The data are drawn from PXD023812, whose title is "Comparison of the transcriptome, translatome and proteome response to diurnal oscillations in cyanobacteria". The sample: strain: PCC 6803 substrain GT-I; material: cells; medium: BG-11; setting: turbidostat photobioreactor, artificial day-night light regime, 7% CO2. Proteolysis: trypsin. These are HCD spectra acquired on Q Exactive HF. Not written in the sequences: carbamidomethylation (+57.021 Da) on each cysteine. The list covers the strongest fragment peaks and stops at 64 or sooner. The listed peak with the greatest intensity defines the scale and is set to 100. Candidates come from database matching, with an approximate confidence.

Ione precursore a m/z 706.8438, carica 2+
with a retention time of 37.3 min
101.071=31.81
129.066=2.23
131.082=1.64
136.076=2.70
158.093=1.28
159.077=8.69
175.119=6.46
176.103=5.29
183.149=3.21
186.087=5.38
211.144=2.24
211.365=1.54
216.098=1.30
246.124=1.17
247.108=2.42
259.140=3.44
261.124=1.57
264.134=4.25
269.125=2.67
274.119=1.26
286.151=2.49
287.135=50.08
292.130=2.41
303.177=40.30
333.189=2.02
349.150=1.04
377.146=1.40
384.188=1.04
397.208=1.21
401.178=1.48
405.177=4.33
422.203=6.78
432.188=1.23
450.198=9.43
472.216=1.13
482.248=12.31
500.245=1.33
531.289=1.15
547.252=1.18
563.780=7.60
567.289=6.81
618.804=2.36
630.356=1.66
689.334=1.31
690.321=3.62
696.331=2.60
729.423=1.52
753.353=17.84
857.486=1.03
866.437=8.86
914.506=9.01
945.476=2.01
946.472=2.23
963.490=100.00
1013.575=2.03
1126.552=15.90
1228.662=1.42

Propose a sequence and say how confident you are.
TGQYPLGESFSAR
Probability correct: 99%

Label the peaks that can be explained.
175.119,y1
333.189,y3
567.289,y5
696.331,y6
753.353,y7
866.437,y8
963.490,y9
482.248,y9^2+
1126.552,y10
563.780,y10^2+
159.077,b2
287.135,b3
450.198,b4
547.252,b5
158.093,y1-17
945.476,y9-18
946.472,y9-17
618.804,y11-18^2+
269.125,b3-18
432.188,b4-18
131.082,a2
259.140,a3
422.203,a4
183.149,internal-PL-28
186.087,internal-GQ
211.144,internal-PL
261.124,internal-YP
264.134,internal-QY-28
292.130,internal-QY
349.150,internal-GQY
397.208,internal-PLGE
101.071,Q immonium
136.076,Y immonium